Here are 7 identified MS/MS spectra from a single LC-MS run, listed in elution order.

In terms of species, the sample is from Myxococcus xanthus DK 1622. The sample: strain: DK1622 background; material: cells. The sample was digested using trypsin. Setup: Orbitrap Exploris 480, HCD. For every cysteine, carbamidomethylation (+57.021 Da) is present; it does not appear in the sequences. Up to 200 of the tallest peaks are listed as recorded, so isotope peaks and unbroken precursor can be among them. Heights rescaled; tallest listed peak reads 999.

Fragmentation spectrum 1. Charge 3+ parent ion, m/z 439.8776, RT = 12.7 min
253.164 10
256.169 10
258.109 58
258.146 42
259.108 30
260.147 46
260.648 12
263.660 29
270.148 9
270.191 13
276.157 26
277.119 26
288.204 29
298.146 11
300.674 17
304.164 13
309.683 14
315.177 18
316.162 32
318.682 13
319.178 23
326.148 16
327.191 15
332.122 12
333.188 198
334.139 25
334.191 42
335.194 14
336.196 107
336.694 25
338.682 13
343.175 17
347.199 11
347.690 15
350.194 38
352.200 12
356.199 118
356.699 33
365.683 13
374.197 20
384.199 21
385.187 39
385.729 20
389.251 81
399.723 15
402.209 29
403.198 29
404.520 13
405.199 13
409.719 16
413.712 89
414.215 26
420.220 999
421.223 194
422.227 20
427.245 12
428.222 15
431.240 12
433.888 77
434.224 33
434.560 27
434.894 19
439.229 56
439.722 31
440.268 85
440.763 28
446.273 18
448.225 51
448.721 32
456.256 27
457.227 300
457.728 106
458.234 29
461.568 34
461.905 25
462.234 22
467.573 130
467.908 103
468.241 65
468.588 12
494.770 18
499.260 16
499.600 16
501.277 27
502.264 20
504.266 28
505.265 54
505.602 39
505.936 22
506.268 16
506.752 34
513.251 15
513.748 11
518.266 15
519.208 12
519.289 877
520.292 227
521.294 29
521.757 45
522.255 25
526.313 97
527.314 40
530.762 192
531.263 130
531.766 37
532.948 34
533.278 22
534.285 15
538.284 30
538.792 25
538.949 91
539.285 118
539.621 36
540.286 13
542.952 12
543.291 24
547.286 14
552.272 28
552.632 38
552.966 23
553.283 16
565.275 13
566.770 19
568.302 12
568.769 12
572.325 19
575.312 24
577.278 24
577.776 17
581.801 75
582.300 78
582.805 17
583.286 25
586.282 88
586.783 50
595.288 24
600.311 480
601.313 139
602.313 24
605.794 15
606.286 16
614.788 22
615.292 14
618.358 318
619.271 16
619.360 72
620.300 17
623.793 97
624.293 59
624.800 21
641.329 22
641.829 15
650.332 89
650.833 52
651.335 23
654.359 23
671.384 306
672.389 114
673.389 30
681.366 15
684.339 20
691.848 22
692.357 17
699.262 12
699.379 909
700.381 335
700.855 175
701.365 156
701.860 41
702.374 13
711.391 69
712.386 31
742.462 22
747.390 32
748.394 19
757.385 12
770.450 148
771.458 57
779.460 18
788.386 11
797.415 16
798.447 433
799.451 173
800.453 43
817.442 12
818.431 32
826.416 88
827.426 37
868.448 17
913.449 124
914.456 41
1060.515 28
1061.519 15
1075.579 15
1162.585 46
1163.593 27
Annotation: {"457.23": "y8++", "530.76": "y9++", "531.26": "y9++ iso1", "913.45": "y8", "356.20": "y6++", "457.73": "y8++ iso1", "623.79": "y11++", "526.31": "y4", "413.71": "y7++", "586.28": "y10-H2O++", "826.42": "y7", "389.25": "y3", "711.39": "y6", "624.29": "y11++ iso1", "258.11": "b3", "448.23": "y8-H2O++", "586.78": "y10-H2O++ iso1", "521.76": "y9-H2O++", "914.46": "y8 iso1", "527.31": "y4 iso1", "827.43": "y7 iso1", "531.77": "y9++ iso2", "356.70": "y6++ iso1", "448.72": "y8-NH3++", "288.20": "y2", "263.66": "y4++", "458.23": "y8++ iso2", "1060.52": "y9", "414.22": "y7++ iso1", "522.26": "y9-H2O++ iso1", "595.29": "y10++", "319.18": "y5-NH3++", "614.79": "y11-H2O++", "624.80": "y11++ iso2", "1061.52": "y9 iso1", "347.69": "y6-NH3++", "615.29": "y11-H2O++ iso1", "405.20": "y7-NH3++", "318.68": "y5-H2O++"}
Leading candidate: AGEFSDGQHTLR
Match confidence: 99%
Mass error: +0.0 ppm; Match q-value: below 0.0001; Taxon: Myxococcus xanthus
Probably mixed in: LRGESGVVVSTGR, 3+, precursor 439.58. Ions: b2 270.19, y3 333.19, y4 420.22, b4 456.26, y5 519.29, b5 543.29, b6 600.31, y6 618.36, b7 699.38, b8 798.45

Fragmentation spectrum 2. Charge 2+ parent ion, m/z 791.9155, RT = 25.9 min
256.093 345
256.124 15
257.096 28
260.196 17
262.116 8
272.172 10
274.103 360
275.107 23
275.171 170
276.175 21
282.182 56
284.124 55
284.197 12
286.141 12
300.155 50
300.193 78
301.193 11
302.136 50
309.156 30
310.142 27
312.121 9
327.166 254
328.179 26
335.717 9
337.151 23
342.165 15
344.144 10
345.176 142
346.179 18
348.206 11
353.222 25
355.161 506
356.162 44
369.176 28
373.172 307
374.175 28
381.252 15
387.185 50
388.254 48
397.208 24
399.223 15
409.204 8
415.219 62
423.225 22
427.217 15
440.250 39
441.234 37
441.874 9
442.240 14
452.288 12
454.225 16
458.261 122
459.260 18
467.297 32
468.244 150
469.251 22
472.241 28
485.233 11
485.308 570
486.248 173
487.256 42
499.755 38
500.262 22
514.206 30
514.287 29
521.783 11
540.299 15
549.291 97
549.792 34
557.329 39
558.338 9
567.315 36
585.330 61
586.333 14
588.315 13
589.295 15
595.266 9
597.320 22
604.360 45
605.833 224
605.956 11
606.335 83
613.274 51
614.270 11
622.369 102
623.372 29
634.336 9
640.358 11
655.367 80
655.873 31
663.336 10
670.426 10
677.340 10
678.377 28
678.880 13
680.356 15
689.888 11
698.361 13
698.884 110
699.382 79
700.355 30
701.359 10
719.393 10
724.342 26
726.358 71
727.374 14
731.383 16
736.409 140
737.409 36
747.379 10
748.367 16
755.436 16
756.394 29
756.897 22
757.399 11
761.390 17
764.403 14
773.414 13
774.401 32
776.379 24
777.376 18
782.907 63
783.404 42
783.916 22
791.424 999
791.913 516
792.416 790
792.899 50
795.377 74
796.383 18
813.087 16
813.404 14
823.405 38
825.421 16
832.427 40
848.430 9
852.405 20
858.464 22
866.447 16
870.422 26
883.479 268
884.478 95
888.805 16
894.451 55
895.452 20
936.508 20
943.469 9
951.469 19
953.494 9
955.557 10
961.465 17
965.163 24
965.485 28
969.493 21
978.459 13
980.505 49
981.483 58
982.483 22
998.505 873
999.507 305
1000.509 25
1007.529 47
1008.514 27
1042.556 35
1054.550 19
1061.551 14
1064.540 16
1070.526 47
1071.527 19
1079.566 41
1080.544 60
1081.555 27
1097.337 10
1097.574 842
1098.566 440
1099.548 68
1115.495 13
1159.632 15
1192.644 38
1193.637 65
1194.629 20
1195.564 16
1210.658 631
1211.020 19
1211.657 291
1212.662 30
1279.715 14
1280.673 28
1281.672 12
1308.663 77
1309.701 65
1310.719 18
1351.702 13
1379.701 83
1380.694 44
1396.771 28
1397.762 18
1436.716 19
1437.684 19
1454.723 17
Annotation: {"998.51": "y9", "1097.57": "y10", "792.42": "parent++ iso1", "1210.66": "y11", "485.31": "y5", "791.91": "parent++", "355.16": "b4-H2O", "274.10": "b3", "256.09": "b3-H2O", "373.17": "b4", "999.51": "y9 iso1", "1211.66": "y11 iso1", "883.48": "y8", "605.83": "y11++", "275.17": "y3", "468.24": "b5-H2O", "345.18": "a4", "736.41": "y7", "698.88": "y13++", "622.37": "y6", "549.29": "y10++", "884.48": "y8 iso1", "1379.70": "b13", "606.34": "y11++ iso1", "655.37": "y12++", "699.38": "y13++ iso1", "300.19": "int SVL", "1308.66": "b12", "1193.64": "y11-NH3", "782.91": "parent-H2O++", "415.22": "int DSVL", "585.33": "b6", "1080.54": "y10-NH3", "981.48": "y9-NH3", "282.18": "int PLA", "284.12": "int DSV-H2O", "302.14": "int DSV", "980.51": "y9-H2O", "388.25": "y4", "356.16": "b4-H2O iso1", "1380.69": "b13 iso1", "783.40": "parent-H2O++ iso1", "1079.57": "y10-H2O", "557.33": "a6", "1192.64": "y11-H2O", "499.76": "y9++", "737.41": "y7 iso1", "567.32": "b6-H2O", "549.79": "y10++ iso1", "655.87": "y12++ iso1", "514.21": "int DFNH", "1212.66": "y11 iso2", "700.36": "b7", "623.37": "y6 iso1", "756.39": "y14++", "257.10": "b3-H2O iso1", "374.18": "b4 iso1", "1396.77": "y13", "1081.56": "y10-NH3 iso1", "1000.51": "y9 iso2", "275.11": "b3 iso1", "982.48": "y9-NH3 iso1", "756.90": "y14++ iso1", "469.25": "b5-H2O iso1", "597.32": "y11-NH3++", "276.18": "y3 iso1", "1436.72": "b14", "346.18": "a4 iso1", "961.47": "b9", "866.45": "y8-NH3", "1195.56": "b11", "586.33": "b6 iso1", "1351.70": "a13", "757.40": "y14++ iso2", "301.19": "int SVL iso1", "348.21": "int HPL", "701.36": "b7 iso1"}
Leading candidate: ADSVLVDFNHPLAGK
Match confidence: 99%
Mass error: +0.8 ppm; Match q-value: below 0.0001

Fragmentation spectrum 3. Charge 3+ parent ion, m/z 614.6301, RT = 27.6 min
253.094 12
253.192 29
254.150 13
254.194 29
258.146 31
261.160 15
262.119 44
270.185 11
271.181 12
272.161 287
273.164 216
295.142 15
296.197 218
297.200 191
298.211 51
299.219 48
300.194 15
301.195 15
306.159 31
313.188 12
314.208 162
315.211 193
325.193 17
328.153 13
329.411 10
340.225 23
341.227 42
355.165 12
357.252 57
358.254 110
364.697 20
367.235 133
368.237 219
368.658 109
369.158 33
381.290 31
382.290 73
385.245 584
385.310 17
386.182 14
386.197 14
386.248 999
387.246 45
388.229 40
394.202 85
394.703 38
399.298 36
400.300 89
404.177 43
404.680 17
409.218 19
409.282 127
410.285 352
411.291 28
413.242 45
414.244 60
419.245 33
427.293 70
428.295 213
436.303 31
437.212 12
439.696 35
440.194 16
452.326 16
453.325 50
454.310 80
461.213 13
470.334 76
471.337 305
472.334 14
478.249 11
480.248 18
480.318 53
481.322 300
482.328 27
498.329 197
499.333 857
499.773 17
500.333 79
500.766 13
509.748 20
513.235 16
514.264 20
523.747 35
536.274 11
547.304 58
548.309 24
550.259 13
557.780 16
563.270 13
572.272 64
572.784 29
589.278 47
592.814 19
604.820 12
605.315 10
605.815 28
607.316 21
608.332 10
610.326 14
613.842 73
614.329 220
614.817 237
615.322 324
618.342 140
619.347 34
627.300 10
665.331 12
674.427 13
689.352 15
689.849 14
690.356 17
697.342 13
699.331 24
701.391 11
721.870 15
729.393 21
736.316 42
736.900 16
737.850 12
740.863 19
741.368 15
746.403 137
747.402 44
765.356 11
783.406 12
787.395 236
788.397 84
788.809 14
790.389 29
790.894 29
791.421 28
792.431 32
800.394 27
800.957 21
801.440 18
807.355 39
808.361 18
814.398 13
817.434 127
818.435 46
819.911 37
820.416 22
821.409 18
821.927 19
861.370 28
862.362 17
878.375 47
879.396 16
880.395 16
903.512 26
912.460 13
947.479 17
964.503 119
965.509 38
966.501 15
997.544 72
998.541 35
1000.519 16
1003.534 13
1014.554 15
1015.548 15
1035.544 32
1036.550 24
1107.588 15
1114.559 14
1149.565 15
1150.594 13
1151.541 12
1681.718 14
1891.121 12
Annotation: {"618.34": "y5", "746.40": "y6", "817.43": "y7", "964.50": "y8", "547.30": "y4", "589.28": "b5", "878.38": "b8", "818.44": "y7 iso1", "262.12": "b2", "747.40": "y6 iso1", "736.32": "b6", "807.36": "b7", "965.51": "y8 iso1", "619.35": "y5 iso1", "419.25": "y3", "1035.54": "y9", "306.16": "y2", "861.37": "b8-NH3", "800.39": "y7-NH3", "548.31": "y4 iso1", "1036.55": "y9 iso1", "409.22": "y7++", "808.36": "b7 iso1", "947.48": "y8-NH3", "461.21": "b4", "627.30": "y11++"}
Leading candidate: FNAQQM(+15.99)AAFAQAQLMR
Match confidence: 90%
Mass error: -1.5 ppm; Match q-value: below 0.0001; Taxon: Myxococcus xanthus

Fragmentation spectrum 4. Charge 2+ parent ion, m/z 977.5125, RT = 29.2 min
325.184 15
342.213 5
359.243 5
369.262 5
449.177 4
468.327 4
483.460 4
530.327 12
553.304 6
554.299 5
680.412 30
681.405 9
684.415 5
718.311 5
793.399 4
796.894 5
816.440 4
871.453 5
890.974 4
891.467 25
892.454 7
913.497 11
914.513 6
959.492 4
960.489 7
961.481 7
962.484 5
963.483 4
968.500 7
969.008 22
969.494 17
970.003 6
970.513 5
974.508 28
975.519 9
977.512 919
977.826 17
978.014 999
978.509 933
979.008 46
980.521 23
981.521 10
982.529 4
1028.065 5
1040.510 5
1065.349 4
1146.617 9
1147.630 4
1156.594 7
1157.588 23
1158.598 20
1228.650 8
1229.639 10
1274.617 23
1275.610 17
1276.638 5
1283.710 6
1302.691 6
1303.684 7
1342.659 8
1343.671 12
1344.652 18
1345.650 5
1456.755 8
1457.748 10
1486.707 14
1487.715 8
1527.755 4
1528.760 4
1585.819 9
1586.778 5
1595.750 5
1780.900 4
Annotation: {"978.01": "parent++ iso1", "978.51": "parent++ iso2", "977.51": "parent++", "979.01": "parent++ iso3", "680.41": "b6", "974.51": "y9", "980.52": "b9", "1274.62": "y12", "969.01": "parent-NH3++", "1275.61": "y12 iso1", "1486.71": "y14", "981.52": "b9 iso1", "975.52": "y9 iso1", "1487.72": "y14 iso1", "968.50": "parent-H2O++", "359.24": "y3", "369.26": "b3", "342.21": "y3-NH3", "871.45": "y16++", "793.40": "y15++", "982.53": "b9 iso2", "468.33": "b4"}
Leading candidate: VLRVPDANDLNAMGEALR
Match confidence: 90%
Mass error: +0.1 ppm; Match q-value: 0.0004; Taxon: Myxococcus xanthus

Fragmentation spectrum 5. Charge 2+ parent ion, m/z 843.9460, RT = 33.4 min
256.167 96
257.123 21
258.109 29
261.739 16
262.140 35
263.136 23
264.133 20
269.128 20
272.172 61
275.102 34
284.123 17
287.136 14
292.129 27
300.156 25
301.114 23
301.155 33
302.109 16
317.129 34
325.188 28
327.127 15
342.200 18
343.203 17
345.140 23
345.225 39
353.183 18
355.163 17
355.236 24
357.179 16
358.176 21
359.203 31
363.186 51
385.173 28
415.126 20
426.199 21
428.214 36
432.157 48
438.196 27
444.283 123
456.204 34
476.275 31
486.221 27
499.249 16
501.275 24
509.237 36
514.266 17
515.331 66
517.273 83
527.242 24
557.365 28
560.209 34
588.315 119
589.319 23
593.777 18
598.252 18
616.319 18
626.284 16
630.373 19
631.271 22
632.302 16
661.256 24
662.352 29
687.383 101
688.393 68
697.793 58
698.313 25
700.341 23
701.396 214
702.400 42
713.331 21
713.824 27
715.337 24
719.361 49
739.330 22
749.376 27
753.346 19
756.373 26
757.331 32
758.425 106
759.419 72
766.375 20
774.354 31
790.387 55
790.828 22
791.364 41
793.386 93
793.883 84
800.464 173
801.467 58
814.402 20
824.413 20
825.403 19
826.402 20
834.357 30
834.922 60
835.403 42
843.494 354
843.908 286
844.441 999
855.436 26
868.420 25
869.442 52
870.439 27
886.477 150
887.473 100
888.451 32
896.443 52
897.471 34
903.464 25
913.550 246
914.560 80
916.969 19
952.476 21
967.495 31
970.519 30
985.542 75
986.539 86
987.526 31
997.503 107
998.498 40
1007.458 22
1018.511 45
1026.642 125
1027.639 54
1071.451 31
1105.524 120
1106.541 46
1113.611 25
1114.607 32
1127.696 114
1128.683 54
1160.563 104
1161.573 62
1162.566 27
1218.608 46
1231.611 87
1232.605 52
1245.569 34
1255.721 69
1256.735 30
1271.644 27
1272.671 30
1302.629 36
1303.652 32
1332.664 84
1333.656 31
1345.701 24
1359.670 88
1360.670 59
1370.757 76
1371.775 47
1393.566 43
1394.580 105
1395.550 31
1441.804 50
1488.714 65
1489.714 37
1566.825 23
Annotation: {"913.55": "y9", "701.40": "y7", "800.46": "y8", "1026.64": "y10", "588.32": "y6", "1127.70": "y11", "517.27": "y5", "914.56": "y9 iso1", "1370.76": "y13", "1255.72": "y12", "272.17": "y2", "801.47": "y8 iso1", "1027.64": "y10 iso1", "1441.80": "y14", "432.16": "b4", "702.40": "y7 iso1", "560.21": "b5", "317.13": "b3", "757.33": "b7-NH3", "774.35": "b7", "359.20": "y3", "1256.74": "y12 iso1", "661.26": "b6", "301.11": "int NAD", "345.14": "int DQT", "589.32": "y6 iso1", "415.13": "b4-NH3"}
Leading candidate: MNADQTLLVLASASPR
Match confidence: 99%
Mass error: +0.2 ppm; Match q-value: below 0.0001; Taxon: Myxococcus xanthus
Probably mixed in: TPEGAAYTFSWLTDK, 2+, precursor 843.90. Ions: y2 262.14, y3 363.19, b4 385.17, y4 476.28, y5 662.35, b8 791.36, y8 997.50, y9 1160.56, y12 1359.67

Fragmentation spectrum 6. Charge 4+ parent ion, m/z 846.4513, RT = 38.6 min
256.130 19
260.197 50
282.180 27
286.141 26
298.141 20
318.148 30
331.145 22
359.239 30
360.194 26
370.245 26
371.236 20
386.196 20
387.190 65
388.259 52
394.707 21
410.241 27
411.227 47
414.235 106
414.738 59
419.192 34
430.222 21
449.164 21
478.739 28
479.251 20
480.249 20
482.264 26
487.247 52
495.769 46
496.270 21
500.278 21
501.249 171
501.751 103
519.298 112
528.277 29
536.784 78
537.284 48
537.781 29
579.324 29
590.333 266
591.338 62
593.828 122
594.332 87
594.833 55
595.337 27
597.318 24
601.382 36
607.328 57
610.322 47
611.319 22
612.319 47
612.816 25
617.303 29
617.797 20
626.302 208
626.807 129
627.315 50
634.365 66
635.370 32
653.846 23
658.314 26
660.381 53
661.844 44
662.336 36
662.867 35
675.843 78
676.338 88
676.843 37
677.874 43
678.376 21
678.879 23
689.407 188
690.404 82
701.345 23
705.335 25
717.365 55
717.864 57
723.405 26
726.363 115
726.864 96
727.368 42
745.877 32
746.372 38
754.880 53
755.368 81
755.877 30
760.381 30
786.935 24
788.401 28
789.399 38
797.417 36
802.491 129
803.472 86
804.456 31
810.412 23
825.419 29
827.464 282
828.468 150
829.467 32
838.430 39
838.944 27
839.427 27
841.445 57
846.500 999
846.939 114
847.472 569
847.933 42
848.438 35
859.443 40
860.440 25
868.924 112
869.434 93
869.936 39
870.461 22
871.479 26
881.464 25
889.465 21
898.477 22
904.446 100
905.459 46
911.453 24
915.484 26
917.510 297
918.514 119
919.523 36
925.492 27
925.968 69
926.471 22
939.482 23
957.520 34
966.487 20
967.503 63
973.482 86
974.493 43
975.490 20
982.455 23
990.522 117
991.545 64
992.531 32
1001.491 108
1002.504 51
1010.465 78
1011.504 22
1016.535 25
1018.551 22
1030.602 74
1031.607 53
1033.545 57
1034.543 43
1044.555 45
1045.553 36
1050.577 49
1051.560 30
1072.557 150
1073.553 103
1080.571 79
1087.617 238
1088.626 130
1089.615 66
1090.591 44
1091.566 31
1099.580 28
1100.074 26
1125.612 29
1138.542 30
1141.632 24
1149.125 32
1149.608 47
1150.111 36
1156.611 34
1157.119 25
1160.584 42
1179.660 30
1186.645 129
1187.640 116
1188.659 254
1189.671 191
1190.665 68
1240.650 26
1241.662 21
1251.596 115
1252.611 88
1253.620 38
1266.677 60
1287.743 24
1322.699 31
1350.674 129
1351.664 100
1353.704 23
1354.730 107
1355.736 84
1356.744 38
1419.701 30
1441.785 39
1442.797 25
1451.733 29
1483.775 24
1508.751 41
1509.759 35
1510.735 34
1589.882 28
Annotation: {"827.46": "y7", "828.47": "y7 iso1", "1072.56": "b9", "1186.65": "y10", "593.83": "y10++", "990.52": "y8", "1187.64": "y10 iso1", "1354.73": "y12", "414.24": "y7++", "1073.55": "b9 iso1", "594.33": "y10++ iso1", "973.48": "b8", "1355.74": "y12 iso1", "536.78": "b9++", "1089.62": "y9", "414.74": "y7++ iso1", "841.45": "b15++", "594.83": "y10++ iso2", "487.25": "b8++", "537.28": "b9++ iso1", "411.23": "int PALE", "612.32": "b11-NH3++", "610.32": "int PALEAQ", "495.77": "y8++", "1044.56": "a9", "1090.59": "y29+++", "677.87": "y12++", "974.49": "b8 iso1", "859.44": "b7", "1441.79": "y13", "1356.74": "y12 iso2", "1045.55": "a9 iso1", "829.47": "y7 iso2", "359.24": "y3", "537.78": "b9++ iso2", "528.28": "b9-NH3++", "788.40": "b6", "478.74": "b8-NH3++", "595.34": "y10++ iso3", "282.18": "int PAL", "482.26": "int PALEA", "360.19": "int PVY", "1240.65": "b11", "915.48": "y16++", "1442.80": "y13 iso1", "612.82": "b11-NH3++ iso1", "860.44": "b7 iso1", "1483.78": "y27-H2O++", "678.88": "y12++ iso2", "1353.70": "b12", "611.32": "int PALEAQ iso1", "430.22": "b7++", "889.47": "b16-NH3++", "1241.66": "b11 iso1", "678.38": "y12++ iso1", "496.27": "y8++ iso1", "394.71": "b6++", "371.24": "a3", "975.49": "b8 iso2", "386.20": "b6-NH3++", "256.13": "int SPA"}
Leading candidate: LREFNQANVPALEAQLFSPAPVYPELEIAR
Match confidence: 90%
Mass error: +1.2 ppm; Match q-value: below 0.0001; Taxon: Myxococcus xanthus

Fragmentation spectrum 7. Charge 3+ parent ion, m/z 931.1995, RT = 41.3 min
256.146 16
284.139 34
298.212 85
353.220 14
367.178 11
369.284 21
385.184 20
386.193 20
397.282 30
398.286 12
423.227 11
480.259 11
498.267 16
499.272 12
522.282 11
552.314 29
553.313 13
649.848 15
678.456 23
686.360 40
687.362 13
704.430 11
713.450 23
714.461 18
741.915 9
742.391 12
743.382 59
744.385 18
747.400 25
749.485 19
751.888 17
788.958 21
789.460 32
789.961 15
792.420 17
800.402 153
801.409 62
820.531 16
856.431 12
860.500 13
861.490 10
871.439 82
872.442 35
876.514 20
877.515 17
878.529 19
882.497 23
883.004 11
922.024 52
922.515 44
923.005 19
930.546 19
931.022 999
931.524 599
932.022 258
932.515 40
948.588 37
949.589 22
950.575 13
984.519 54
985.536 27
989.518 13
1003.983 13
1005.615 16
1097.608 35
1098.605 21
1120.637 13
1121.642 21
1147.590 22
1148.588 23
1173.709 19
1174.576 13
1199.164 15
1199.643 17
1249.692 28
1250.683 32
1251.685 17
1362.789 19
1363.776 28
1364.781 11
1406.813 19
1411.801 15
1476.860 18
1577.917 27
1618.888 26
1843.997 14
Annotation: {"800.40": "y9", "298.21": "b3", "871.44": "y10", "801.41": "y9 iso1", "743.38": "y8", "984.52": "y11", "686.36": "y7", "948.59": "b10", "872.44": "y10 iso1", "1097.61": "y12", "397.28": "b4", "552.31": "int PALAAQ", "1577.92": "b16-H2O", "1618.89": "y17", "678.46": "b7", "949.59": "b10 iso1", "369.28": "a4", "1098.61": "y12 iso1", "1173.71": "b12", "1406.81": "y15", "744.39": "y8 iso1", "820.53": "b9", "1844.00": "y19", "353.22": "int PALA", "687.36": "y7 iso1", "553.31": "int PALAAQ iso1", "398.29": "b4 iso1", "423.23": "int PDPL"}
Leading candidate: VVVVPALAAQPQPDPLVLLAGGPGQAASR
Match confidence: 99%
Mass error: +0.4 ppm; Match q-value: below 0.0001; Taxon: Myxococcus xanthus